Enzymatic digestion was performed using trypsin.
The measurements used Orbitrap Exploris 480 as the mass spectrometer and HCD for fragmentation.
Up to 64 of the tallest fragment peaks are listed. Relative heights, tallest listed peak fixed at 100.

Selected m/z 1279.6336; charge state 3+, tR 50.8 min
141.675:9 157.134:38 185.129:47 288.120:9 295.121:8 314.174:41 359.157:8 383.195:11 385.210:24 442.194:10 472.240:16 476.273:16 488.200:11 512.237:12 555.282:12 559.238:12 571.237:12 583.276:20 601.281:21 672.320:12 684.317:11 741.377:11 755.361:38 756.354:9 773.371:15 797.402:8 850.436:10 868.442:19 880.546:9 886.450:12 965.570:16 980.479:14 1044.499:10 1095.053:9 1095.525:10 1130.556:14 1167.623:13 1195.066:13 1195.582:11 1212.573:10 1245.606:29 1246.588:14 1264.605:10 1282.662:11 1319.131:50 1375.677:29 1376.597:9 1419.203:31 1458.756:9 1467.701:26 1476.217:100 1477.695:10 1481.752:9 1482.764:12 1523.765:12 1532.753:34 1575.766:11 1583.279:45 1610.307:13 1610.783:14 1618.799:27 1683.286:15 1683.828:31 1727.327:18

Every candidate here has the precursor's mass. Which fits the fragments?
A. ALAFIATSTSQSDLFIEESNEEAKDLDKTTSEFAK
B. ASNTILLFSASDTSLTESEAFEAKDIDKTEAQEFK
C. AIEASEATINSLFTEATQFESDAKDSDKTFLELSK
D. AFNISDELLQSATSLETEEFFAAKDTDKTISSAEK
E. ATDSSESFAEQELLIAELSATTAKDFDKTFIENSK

Choice C (AIEASEATINSLFTEATQFESDAKDSDKTFLELSK).

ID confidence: 0.99
Interpreted peaks:
| m/z | ion |
|---|---|
| 157.134 | a2 |
| 185.129 | b2 |
| 288.120 | int. EAS |
| 314.174 | b3 |
| 359.157 | int. ASEA |
| 385.210 | b4 |
| 472.240 | b5 |
| 476.273 | y4 |
| 583.276 | b6-H2O |
| 601.281 | b6 |
| 672.320 | b7 |
| 755.361 | b8-H2O |
| 773.371 | b8 |
| 868.442 | b9-H2O |
| 886.450 | b9 |
| 965.570 | y8 |
| 980.479 | y17++ |
| 1044.499 | y18++ |
| 1095.053 | y19++ |
| 1130.556 | y20++ |
| 1167.623 | y10 |
| 1195.066 | y21++ |
| 1245.606 | y22++ |
| 1282.662 | y11 |
| 1319.131 | y23++ |
| 1375.677 | y24++ |
| 1419.203 | y25++ |
| 1467.701 | y26-NH3++ |
| 1476.217 | y26++ |
| 1523.765 | y27-H2O++ |
| 1532.753 | y27++ |
| 1583.279 | y28++ |
| 1610.307 | y29-NH3++ |
| 1618.799 | y29++ |
| 1683.828 | y15 |